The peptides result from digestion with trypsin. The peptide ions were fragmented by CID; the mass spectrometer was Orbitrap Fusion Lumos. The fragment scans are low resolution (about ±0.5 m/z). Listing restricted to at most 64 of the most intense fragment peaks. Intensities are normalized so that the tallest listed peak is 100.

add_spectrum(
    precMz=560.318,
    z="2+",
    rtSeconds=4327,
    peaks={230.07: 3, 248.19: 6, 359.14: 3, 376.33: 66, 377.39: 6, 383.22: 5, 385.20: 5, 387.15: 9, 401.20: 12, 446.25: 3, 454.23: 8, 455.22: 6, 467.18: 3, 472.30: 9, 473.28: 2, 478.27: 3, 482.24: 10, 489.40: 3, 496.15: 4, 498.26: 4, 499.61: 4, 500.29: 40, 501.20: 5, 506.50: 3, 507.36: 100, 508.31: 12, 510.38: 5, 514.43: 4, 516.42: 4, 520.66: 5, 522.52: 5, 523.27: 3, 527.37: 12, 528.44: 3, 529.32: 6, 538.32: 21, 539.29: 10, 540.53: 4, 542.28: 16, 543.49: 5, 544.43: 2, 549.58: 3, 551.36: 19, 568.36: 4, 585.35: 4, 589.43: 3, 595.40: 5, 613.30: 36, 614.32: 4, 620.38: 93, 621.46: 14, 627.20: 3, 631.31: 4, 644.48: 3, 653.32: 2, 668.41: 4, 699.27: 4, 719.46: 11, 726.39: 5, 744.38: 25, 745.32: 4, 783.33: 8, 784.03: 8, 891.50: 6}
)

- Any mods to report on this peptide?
  Yes. On the peptide: a TMT 6/10/11-plex tag on K8.

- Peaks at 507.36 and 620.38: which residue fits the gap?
  The peaks are 113.02 apart, matching leucine or isoleucine (L/I) with residue mass 113.08.

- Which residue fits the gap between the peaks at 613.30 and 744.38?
  Between the peaks lies a gap of 131.08, matching methionine (M), for which the residue mass is 131.04.

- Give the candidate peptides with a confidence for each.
  LDGDVLMK(+229.16) [0.99]

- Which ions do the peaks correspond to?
  - 376.33: y1
- 377.39: y1 isotope
- 383.22: b4-H2O
- 401.20: b4
- 472.30: a5
- 482.24: b5-H2O
- 489.40: y2-H2O
- 500.29: b5
- 501.20: b5 isotope
- 507.36: y2
- 508.31: y2 isotope
- 551.36: parent-H2O(2+)
- 585.35: a6
- 595.40: b6-H2O
- 613.30: b6
- 614.32: b6 isotope
- 620.38: y3
- 621.46: y3 isotope
- 719.46: y4
- 726.39: b7-H2O
- 744.38: b7
- 745.32: b7 isotope
- 891.50: y6

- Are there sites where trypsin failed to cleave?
  No missed cleavages.

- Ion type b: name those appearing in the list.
  b4, b5, b6 and b7.

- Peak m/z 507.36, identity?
  m/z 507.36 is y2: the last 2 residues (MK), charge 1+.

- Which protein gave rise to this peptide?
  Protein LLP homolog (LLPH, Q9BRT6), residues 35 to 42.